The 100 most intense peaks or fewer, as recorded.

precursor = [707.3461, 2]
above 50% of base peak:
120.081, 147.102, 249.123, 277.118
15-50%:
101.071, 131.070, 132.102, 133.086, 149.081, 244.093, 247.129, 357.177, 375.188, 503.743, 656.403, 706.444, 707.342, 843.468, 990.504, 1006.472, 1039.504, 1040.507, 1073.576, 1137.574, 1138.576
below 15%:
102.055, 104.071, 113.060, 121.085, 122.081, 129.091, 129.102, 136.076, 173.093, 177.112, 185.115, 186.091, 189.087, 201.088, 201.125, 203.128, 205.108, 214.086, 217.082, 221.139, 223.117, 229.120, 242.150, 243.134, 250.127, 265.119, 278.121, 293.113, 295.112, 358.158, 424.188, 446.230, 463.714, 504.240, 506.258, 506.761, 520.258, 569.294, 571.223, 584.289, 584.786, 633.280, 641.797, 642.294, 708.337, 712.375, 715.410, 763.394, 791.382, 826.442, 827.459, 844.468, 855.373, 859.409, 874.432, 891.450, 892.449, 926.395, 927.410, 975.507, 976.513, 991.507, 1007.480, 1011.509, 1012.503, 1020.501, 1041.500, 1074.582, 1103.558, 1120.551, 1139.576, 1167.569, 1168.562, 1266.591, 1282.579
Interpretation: FEFM[Oxidation]QRALQDL (very strong, 99%)
PTMs: oxidation on M4; Calculated mass: 1412.6758 Da; Bonds covered: 8 of 10; Protein: NELL2-interacting cell ontogeny regulator 1 (NICOL1, Q5BLP8); Position in protein: 54-64; Stretches of unproven order: F1-E2, R6-A7
Matched peaks: 101.071: immonium Q, 102.055: immonium E, 120.081: immonium F, 121.085: immonium F iso1, 132.102: y1+, 229.120: y2-H2O+, 242.150: internal LQ, 244.093: internal QD, 247.129: y2+, 249.123: a2+, 250.127: a2+ iso1, 277.118: b2+, 278.121: b2+ iso1, 295.112: internal FM[Oxidation], 357.177: y3-H2O+, 358.158: y3-NH3+, 375.188: y3+, 424.188: b3+, 463.714: b7++, 520.258: b8++, 569.294: y9++, 571.223: b4+, 584.289: b9++, 584.786: b9++ iso1, 633.280: b10-NH3++, 641.797: b10++, 642.294: b10++ iso1, 707.342: precursor++, 715.410: y6+, 791.382: b6-CH4SO+, 826.442: y7-NH3+, 843.468: y7+, 844.468: y7+ iso1, 975.507: b8-CH4SO+, 976.513: b8-CH4SO+ iso1, 990.504: y8+, 991.507: y8+ iso1, 1011.509: a8+, 1039.504: b8+, 1040.507: b8+ iso1, 1073.576: y9-CH4SO+, 1074.582: y9-CH4SO+ iso1, 1103.558: b9-CH4SO+, 1120.551: y9-NH3+, 1137.574: y9+, 1138.576: y9+ iso1, 1139.576: y9+ iso2, 1167.569: b9+, 1168.562: b9+ iso1, 1282.579: b10+

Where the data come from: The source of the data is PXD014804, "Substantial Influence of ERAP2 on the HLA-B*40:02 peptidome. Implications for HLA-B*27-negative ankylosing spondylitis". Material from Homo sapiens was analysed. Enzyme field: none; sample not digested. Fragmentation: HCD; instrument: Q Exactive.